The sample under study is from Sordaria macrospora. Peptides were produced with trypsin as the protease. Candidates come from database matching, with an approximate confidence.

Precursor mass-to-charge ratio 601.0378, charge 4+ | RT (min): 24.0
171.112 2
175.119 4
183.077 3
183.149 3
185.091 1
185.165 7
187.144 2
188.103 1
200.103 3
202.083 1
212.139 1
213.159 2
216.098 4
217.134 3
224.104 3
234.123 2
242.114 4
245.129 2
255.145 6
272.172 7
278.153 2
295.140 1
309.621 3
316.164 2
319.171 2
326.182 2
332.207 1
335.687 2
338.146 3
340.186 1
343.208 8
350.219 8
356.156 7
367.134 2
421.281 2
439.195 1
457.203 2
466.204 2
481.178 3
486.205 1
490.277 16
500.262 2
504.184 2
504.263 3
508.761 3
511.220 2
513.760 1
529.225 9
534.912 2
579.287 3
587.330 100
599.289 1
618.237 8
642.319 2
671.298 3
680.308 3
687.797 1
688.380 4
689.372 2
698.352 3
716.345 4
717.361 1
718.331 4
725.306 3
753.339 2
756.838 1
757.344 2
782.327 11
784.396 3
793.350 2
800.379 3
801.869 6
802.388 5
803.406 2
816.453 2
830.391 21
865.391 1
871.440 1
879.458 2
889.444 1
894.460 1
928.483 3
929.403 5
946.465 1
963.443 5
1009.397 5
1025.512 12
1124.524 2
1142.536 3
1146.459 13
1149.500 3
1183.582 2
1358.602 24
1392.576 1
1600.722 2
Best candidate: VIHGGDHNPSQTDPGSNTPFAPR
Chance of being right: 99%
Chemical formula: C102H153N33O35; Calculated mass: 2400.1207 Da; Error: +0.6 ppm; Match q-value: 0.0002; From protein: feruloyl esterase (SMACR_04544, A0A8S8ZPB0); Position in protein: 258-280; Stretches of unproven order: V1-I2, G4-D6, P9-Q11, T12-D13, S16-N17
Peaks accounted for: [(175.119, "y1"), (185.091, "PS internal"), (185.165, "a2"), (188.103, "SQ-CO internal"), (202.083, "SN internal"), (213.159, "b2"), (216.098, "SQ internal"), (217.134, "PF-CO internal"), (224.104, "PGS-H2O internal"), (242.114, "PGS internal"), (245.129, "PF internal"), (255.145, "y2-NH3"), (272.172, "y2"), (316.164, "PFA internal"), (326.182, "y3-NH3"), (332.207, "b3-H2O"), (335.687, "y6-H2O 2+"), (343.208, "y3"), (350.219, "b3"), (356.156, "PGSN internal"), (367.134, "DHN internal"), (457.203, "PGSNT internal"), (490.277, "y4"), (513.760, "y10-NH3 2+"), (529.225, "PSQTD internal"), (579.287, "b6"), (587.330, "y5"), (671.298, "b13-NH3 2+"), (688.380, "y6"), (716.345, "b7"), (756.838, "b15 2+"), (784.396, "y7-H2O"), (830.391, "b8"), (871.440, "y8-H2O"), (889.444, "y8"), (946.465, "y9"), (1025.512, "y10-H2O"), (1124.524, "b11-H2O"), (1142.536, "b11"), (1358.602, "b13")]